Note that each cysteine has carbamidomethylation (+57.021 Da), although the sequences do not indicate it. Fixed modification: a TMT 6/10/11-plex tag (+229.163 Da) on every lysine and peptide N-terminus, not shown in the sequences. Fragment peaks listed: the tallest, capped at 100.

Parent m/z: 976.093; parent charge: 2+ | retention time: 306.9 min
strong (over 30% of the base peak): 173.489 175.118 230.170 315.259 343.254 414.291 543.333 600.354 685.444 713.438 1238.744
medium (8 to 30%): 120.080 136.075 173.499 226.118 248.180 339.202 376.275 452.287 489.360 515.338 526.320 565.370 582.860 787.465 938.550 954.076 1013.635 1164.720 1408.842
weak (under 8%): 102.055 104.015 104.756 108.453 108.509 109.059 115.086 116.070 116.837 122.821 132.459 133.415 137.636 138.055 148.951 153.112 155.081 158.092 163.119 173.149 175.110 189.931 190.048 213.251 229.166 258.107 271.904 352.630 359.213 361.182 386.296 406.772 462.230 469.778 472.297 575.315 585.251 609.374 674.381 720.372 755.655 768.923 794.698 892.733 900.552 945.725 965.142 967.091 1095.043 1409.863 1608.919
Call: IAEGIPQLLIVLTADR
Estimated probability: 99%
PTMs: only the fixed ones
Chemical formula: C86[13C]4H156N21[15N]O25
Calculated mass: 1950.1717 Da
Explained intensity: 71%
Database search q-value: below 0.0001
Neutral mass: 1950.171 Da
Order not shown by the fragments: P6-Q7, A14-D15
Ions assigned: E immonium (102.055), y1-NH3+ (158.092), y1+ (175.118), int PQ (226.118), intact tag (230.170), int AEG (258.107), a1+ (315.259), int IPQ (339.202), b1+ (343.254), y3+ (361.182), a2+ (386.296), b2+ (414.291), int IPQL (452.287), y4+ (462.230), a3+ (515.338), b3+ (543.333), int PQLLI (565.370), y5+ (575.315), b4+ (600.354), y6+ (674.381), a5+ (685.444), b5+ (713.438), y7+ (787.465), y8+ (900.552), b7+ (938.550), precursor-H2O++ (967.091), y9+ (1013.635), b9+ (1164.720), y11+ (1238.744), y13+ (1408.842), y15+ (1608.919)

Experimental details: The sample derives from Sus scrofa domesticus. Recorded for this sample: strain: Large White; material: myocardial tissue. Enzyme: trypsin. MS/MS on Orbitrap Fusion, fragmentation by HCD.